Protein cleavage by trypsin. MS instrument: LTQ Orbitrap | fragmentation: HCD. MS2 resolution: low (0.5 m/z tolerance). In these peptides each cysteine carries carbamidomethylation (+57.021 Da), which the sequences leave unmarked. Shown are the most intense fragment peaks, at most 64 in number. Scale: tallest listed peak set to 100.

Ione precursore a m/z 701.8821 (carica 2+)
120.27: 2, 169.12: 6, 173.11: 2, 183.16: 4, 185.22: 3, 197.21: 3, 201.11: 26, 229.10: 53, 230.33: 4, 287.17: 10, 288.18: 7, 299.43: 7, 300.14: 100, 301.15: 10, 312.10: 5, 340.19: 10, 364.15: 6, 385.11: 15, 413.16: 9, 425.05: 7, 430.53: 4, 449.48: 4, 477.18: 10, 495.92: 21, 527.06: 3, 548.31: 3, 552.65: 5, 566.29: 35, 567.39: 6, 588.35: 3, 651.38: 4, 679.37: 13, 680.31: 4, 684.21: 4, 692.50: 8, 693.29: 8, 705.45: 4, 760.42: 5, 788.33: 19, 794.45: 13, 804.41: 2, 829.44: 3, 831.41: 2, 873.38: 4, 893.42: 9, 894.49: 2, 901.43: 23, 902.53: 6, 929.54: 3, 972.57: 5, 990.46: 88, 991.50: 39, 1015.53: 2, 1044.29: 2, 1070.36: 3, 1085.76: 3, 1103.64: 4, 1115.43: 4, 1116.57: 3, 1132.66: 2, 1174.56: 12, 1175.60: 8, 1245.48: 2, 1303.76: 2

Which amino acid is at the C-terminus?
The residue is alanine (A).

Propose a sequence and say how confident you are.
VEALPVDLPEHIA
Confidence in the match: 99%

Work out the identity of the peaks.
340.19 y3, 566.29 y5, 679.37 y6, 794.45 y7, 893.42 y8, 990.46 y9, 495.92 y9++, 1103.64 y10, 1174.56 y11, 1303.76 y12, 229.10 b2, 300.14 b3, 413.16 b4, 548.31 y5-H2O, 972.57 y9-H2O, 201.11 a2, 385.11 a4, 567.39 y5 iso1, 680.31 y6 iso1, 894.49 y8 iso1, 991.50 y9 iso1, 1175.60 y11 iso1

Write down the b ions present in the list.
b2, b3 and b4.

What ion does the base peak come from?
Assignment for m/z 300.14: b3, i.e. the first 3 residues (VEA), charge 1+.

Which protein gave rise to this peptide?
Vitellogenin 6 precursor (vtg6, A0A8M1NG90), residues 908 to 920; number of other genes with the same peptide: 1.

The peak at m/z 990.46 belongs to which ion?
Ion: y9. m/z: 990.46. Corresponds to the last 9 residues (PVDLPEHIA), charge 1+.